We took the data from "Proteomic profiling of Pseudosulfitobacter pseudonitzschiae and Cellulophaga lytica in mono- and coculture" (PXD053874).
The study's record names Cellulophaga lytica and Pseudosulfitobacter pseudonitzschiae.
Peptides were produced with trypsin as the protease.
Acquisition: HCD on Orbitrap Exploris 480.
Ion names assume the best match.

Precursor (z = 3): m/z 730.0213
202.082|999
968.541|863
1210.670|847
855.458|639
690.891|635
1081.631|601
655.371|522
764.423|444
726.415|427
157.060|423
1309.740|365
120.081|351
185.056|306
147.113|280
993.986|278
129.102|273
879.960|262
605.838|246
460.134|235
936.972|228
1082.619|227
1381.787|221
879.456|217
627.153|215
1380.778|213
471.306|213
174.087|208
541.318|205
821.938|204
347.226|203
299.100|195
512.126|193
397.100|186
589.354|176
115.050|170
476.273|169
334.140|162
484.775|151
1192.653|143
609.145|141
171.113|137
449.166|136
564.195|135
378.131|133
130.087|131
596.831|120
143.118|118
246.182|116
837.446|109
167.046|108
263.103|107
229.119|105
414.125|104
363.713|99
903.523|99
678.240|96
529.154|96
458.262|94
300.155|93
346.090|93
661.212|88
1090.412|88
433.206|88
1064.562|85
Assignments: 202.082 is b2, 968.541 is y8, 1210.670 is y10, 855.458 is y7, 690.891 is y12++, 1081.631 is y9, 655.371 is y11++, 764.423 is y13++, 726.415 is y6, 1309.740 is y11, 120.081 is F immonium, 185.056 is b2-NH3, 147.113 is y1, 993.986 is y17++, 129.102 is y1-H2O, 879.960 is y15++ 13C, 605.838 is y10++, 460.134 is int NDDD, 936.972 is y16++, 1381.787 is y12 13C, 879.456 is y15++, 1380.778 is y12, 174.087 is a2, 541.318 is y9++, 821.938 is y14++, 347.226 is y3, 299.100 is b3-NH3, 589.354 is y5, 476.273 is y4, 334.140 is int DFA, 484.775 is y8++, 1192.653 is y10-H2O, 171.113 is int AV, 449.166 is int DDFA, 378.131 is int DDF, 130.087 is y1-NH3, 596.831 is y10-H2O++, 143.118 is int AV-CO, 246.182 is y2, 837.446 is y7-H2O, 263.103 is int DF, 229.119 is int VE, 414.125 is b4-NH3, 363.713 is y6++, 529.154 is b5-NH3, 458.262 is y4-H2O, 300.155 is int AVE, 346.090 is int DDD, 661.212 is b6, 433.206 is int DFAV
Best match: SNNDDDFAVEIIEHLETVK
Certainty: 0.99
Lower-ranked matches: none
Calculated mass: 2187.0332 Da; Share of listed intensity explained: 85%; Bonds covered: 17 of 18; Protein match: Phenylalanine 4-monooxygenase (Celly_0690, F0RBQ8); Observed mass: 2187.042 Da; Stretches of unproven order: S1-N2